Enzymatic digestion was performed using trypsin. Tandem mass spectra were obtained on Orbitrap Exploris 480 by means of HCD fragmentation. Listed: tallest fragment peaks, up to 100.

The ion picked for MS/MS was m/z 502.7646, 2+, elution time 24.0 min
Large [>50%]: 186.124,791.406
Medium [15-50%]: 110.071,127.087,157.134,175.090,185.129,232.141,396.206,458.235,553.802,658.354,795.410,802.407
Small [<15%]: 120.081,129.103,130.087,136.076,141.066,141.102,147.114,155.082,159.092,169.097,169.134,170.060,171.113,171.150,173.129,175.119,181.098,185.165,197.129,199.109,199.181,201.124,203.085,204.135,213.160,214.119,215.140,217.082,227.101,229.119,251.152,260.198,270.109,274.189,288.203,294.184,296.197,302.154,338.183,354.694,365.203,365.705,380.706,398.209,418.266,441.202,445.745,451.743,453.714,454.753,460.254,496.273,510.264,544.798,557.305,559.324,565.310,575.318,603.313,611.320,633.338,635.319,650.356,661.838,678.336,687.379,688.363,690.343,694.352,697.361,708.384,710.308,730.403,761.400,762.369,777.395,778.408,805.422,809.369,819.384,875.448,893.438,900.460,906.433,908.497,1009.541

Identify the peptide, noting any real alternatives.
NVPENLYR
P(correct): 98%

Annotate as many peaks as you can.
{"791.406": "y_6", "186.124": "a_2", "396.206": "y_6++", "694.352": "y_5", "565.310": "y_4", "175.119": "y_1", "214.119": "b_2", "136.076": "imm. Y", "445.745": "y_7++", "338.183": "y_2"}

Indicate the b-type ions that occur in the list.
b2.

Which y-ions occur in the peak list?
y1, y2, y4, y5, y6 and y7.